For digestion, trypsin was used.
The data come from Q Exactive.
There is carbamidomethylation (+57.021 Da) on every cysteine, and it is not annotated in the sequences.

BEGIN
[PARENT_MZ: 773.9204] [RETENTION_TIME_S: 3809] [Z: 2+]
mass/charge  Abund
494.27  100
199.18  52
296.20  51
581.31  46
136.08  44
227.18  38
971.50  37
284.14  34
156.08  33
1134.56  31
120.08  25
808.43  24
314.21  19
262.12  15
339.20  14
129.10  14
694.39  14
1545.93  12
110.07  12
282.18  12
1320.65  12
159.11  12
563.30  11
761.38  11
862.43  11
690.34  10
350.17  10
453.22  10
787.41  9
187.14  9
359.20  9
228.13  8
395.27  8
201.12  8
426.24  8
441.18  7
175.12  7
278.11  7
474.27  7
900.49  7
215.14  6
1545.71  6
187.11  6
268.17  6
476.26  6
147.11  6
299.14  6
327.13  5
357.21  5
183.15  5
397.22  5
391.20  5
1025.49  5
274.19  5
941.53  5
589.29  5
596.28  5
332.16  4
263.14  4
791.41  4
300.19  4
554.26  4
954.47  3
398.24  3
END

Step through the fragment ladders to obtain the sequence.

Taking the precursor at m/z 773.9204 with its charge of 2+, we get a neutral mass of 1545.826 Da.

y fragments, read from the C-terminus, starting with one water and one proton (19.018):
y1 156.08: +137.06 = H
y? 284.14: +128.06 = tentatively Q, or A + G, order unknown
y? 397.22: +113.08 = L/I
y? 494.27: +97.05 = P
y? 581.31: +87.04 = S
y? 694.39: +113.08 = L/I
y? 808.43: +114.04 = N
y? 971.50: +163.07 = Y
y? 1134.56: +163.06 = Y
y? 1320.65: +186.09 = tentatively W, or S + V, order unknown
The gap from the last y ion to the whole peptide (MH+) is 226.18, which corresponds to tentatively L/I + L/I

b ions, from the N-terminus, starting at a proton (1.007):
b2 227.18: +226.17 = tentatively L/I + L/I
b3 314.21: +87.03 = S

From b 314.21, y 1134.56 and the neutral mass: 99.07 = V

Together the steps give [226.17 Da]SVYYNLSPL[128.06 Da]H, with each open stretch written as its mass. Read L as L or I.

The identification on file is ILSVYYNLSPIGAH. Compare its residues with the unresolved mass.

IL accounts for the 226.17 gap (calc. 226.168).
GA accounts for the 128.06 gap (calc. 128.059).
The peptide's calculated mass is 1545.819 Da.

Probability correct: 99%
Peak labels: [(494.27, "y5"), (199.18, "a2"), (296.20, "b3-18"), (581.31, "y6"), (136.08, "imm Y"), (227.18, "b2"), (971.50, "y9"), (284.14, "y3"), (156.08, "y1"), (1134.56, "y10"), (808.43, "y8"), (314.21, "b3"), (339.20, "PIGA internal"), (694.39, "y7"), (110.07, "imm H"), (282.18, "LSV-18 internal"), (1320.65, "y12"), (159.11, "SV-28 internal"), (563.30, "y6-18"), (350.17, "SVY internal"), (228.13, "NL internal"), (395.27, "b4-18"), (201.12, "LS internal"), (441.18, "YYN internal"), (278.11, "YN internal"), (187.11, "SV internal"), (268.17, "PIG internal"), (299.14, "YY-28 internal"), (327.13, "YY internal"), (397.22, "y4"), (391.20, "YNL internal"), (332.16, "SVY-18 internal"), (263.14, "VY internal"), (791.41, "y8-17"), (300.19, "LSV internal"), (554.26, "YYNL internal"), (954.47, "y9-17")]